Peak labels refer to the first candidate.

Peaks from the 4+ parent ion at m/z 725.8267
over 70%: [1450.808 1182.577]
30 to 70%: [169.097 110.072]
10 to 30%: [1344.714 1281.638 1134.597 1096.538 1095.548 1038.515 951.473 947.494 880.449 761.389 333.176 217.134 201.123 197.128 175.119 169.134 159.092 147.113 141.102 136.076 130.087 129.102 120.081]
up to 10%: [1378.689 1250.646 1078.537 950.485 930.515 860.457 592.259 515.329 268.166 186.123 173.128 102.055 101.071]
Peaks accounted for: 101.071 Q immonium, 102.055 E immonium, 110.072 H immonium, 120.081 F immonium, 129.102 y1-18, 130.087 y1-17, 147.113 y1, 169.134 a2, 197.128 b2, 333.176 y3, 592.259 y6, 950.485 b9-18
Interpretation: VPFDASTLHDSPAMAAQHGM[Oxidation]IDSGN[Deamidated]GEK [0.40]; or VPFDASTLHDSPAM[Oxidation]AAQHGMIDSGN[Deamidated]GEK [0.15]; or other [0.45]

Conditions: Organism(s): Danio rerio. Experimental condition: material: regenerating mandible tissue. Digestion enzyme: trypsin. These spectra were measured on Q Exactive HF. Fragment peaks have been charge-reduced to 1+ wherever their charge could be determined.